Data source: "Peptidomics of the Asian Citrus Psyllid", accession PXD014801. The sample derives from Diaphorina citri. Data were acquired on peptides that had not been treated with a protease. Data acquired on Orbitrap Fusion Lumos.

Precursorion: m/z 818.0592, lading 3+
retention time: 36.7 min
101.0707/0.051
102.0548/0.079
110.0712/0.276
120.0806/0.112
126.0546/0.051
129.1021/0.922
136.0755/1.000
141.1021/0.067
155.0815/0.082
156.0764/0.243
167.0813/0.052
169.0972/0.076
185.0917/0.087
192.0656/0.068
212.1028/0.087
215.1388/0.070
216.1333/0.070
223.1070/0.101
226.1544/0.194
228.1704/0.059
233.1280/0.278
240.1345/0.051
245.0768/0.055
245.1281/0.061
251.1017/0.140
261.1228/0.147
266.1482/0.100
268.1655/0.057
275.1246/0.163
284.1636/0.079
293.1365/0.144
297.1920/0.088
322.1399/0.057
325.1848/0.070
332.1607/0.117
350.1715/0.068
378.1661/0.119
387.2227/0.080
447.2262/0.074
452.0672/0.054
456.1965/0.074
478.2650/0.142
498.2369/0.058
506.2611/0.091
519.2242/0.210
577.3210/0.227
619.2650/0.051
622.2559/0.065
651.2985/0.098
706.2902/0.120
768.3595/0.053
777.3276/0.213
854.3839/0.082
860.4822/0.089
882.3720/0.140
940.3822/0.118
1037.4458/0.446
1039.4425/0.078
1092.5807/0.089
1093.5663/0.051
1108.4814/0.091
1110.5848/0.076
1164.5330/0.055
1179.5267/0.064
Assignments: Imm-H 110.0712; Imm-Y 136.0755; AP-CO internal 141.1021; y1 156.0764; PS-H2O internal 167.0813; AP internal 169.0972; PS internal 185.0917; KS internal 216.1333; SY-CO internal 223.1070; b2 228.1704; PY-CO internal 233.1280; AAP internal 240.1345; SY internal 251.1017; PY internal 261.1228; y2-H2O 275.1246; y2 293.1365; b3-H2O 297.1920; SYA internal 322.1399; APY internal 332.1607; SYV internal 350.1715; SYVP internal 447.2262; y3 456.1965; b4 478.2650; y8^2+ 519.2242; y4 619.2650; y5 706.2902; y6 777.3276; b8 860.4822; y7 940.3822; y8 1037.4458; b10-H2O 1092.5807; b10-NH3 1093.5663; y9 1108.4814; b10 1110.5848; y10 1179.5267
Shortlist:
1) VKSYVPSVYSYAAPYASYYHH (99%)
Modified residues: none
Monoisotopic mass: 2451.1535 Da
Explained intensity: 61%
Backbone bonds with an ion: 14 of 20
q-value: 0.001
From protein: Cuticle protein 12.5-like (LOC103511709, A0A1S3D5E8)
Protein positions: 135-155
Species: Diaphorina citri
Precursor neutral mass: 2451.156 Da